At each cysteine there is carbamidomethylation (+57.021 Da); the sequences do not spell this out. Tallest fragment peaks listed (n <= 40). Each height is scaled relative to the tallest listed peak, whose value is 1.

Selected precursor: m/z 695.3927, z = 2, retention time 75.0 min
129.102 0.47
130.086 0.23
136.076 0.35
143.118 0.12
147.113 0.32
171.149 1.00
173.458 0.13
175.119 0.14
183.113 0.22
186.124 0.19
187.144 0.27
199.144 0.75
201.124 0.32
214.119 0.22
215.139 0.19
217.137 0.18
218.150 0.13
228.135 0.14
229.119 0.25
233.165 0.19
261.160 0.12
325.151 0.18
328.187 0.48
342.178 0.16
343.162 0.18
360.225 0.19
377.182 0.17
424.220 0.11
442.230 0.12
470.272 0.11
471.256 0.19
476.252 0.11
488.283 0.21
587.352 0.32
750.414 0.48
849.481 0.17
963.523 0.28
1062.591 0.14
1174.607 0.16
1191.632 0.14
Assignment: VVEVNVYVQNVK
Confidence in the match: 99%
Alternatives: nothing close
PTMs: none; Elemental formula: C63H104N16O19; Calculated monoisotopic mass: 1388.7664 Da; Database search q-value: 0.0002; Protein: Asp23/Gls24 family envelope stress response protein (HMPREF0397_1889, D5RFA4); Taxon: Fusobacterium nucleatum
Labelled peaks: 147.113 = y1, 360.225 = y3, 488.283 = y4, 587.352 = y5, 750.414 = y6, 849.481 = y7, 963.523 = y8, 1062.591 = y9, 1191.632 = y10, 199.144 = b2, 328.187 = b3, 129.102 = y1-H2O, 130.086 = y1-NH3, 470.272 = y4-H2O, 471.256 = y4-NH3, 1174.607 = y10-NH3, 171.149 = a2, 186.124 = internal-VN-CO, 201.124 = internal-VE-CO, 214.119 = internal-VN, 228.135 = internal-VQ, 229.119 = internal-VE, 325.151 = internal-EVN-H2O, 342.178 = internal-VQN, 343.162 = internal-EVN, 377.182 = internal-NVY, 442.230 = internal-VEVN, 476.252 = internal-VNVY, 136.076 = immonium Y

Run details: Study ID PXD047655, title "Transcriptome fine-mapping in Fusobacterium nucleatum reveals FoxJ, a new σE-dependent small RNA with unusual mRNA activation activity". organism=Fusobacterium nucleatum subsp. nucleatum ATCC 23726. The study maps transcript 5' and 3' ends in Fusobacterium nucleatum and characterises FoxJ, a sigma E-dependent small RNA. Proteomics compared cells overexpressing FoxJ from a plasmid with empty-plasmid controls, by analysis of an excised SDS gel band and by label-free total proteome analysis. Recorded for this sample: strain: ATCC 23726; material: cells; genome: NZ_CP028109.1. The proteins had been digested by trypsin. Data were collected with HCD fragmentation on Orbitrap Fusion.